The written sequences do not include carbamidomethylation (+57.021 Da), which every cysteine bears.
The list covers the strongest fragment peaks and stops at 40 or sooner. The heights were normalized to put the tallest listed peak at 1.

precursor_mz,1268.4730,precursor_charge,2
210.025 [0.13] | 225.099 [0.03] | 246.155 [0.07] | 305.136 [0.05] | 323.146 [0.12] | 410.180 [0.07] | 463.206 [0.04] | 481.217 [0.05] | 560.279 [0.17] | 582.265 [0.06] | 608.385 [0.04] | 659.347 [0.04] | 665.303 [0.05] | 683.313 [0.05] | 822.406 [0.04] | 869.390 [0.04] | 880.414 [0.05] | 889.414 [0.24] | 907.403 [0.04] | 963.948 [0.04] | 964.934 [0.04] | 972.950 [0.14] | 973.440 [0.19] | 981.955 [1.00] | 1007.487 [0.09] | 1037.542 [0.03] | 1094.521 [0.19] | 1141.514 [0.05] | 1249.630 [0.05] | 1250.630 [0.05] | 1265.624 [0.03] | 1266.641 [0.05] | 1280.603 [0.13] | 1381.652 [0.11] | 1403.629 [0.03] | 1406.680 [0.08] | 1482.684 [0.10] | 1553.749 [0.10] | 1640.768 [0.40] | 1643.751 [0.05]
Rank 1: none found

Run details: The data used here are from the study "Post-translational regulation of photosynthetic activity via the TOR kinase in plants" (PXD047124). Derived from Nicotiana benthamiana. The sample: material: leaf; treatment: biotin labelling; time: 30 min; extract: streptavidin enrichment of biotinylated proteins. Proteins were cut into peptides with trypsin. Data were collected with HCD fragmentation on Q Exactive.